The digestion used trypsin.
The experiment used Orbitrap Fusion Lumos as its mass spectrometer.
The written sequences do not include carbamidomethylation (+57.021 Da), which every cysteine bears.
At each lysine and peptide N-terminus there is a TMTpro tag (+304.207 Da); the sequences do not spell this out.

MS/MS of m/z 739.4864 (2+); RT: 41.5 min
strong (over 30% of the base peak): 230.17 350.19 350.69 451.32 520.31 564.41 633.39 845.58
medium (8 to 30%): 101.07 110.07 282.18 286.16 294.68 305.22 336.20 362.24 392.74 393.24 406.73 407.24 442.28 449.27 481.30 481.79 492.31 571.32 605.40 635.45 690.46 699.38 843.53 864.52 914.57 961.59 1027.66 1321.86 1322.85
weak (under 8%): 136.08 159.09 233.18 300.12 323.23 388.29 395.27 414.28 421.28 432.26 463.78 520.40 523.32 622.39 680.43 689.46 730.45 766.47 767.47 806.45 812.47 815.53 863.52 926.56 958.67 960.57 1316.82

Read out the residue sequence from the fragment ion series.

Neutral mass 1476.958 Da (precursor m/z 739.4864, 2+).

In the y series, reading runs from the C-terminus and begins at water plus a proton (19.018):
y1 451.32: +432.30 = K(+304.21)
y2 564.41: +113.09 = L/I
y3 635.45: +71.04 = A
y5 845.58: +210.13 = a mass that would fit L/I + P
y6 958.67: +113.09 = L/I
Taking the last y ion from MH+ leaves 519.30 = a mass that would fit N + T, or Q + S, after taking off the terminal +304.21

Starting from a proton (1.007), the b series reads from the N-terminus:
b1 362.24: +361.23 = G with the terminal +304.21
b2 449.27: +87.03 = S
b3 520.31: +71.04 = A
b4 633.39: +113.08 = L/I
b5 730.45: +97.06 = P
b6 843.53: +113.08 = L/I
b7 914.57: +71.04 = A
b8 1027.66: +113.09 = L/I
Spacing between the final b ion and MH+ minus water: 432.29 = K(+304.21)

Record: peptide GSALPLAIK, matched; mass 1476.952 Da, calculated. The mass differences alone cannot distinguish L from I.

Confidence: 99%
Fragment matches: 451.32 = y1, 564.41 = y2, 635.45 = y3, 845.58 = y5, 958.67 = y6, 362.24 = b1, 449.27 = b2, 520.31 = b3, 633.39 = b4, 730.45 = b5, 843.53 = b6, 914.57 = b7, 1027.66 = b8, 421.28 = a2, 492.31 = a3, 605.40 = a4, 282.18 = int ALP, 395.27 = int ALPL, 305.22 = cleaved tag
Likely interfering peptide: HEQILVLDPPSDLK, charge 3, m/z 738.10; its peaks: 571.32 = b2, 699.38 = b3, 766.47 = y4, 812.47 = b4, 863.52 = y5, 960.57 = y6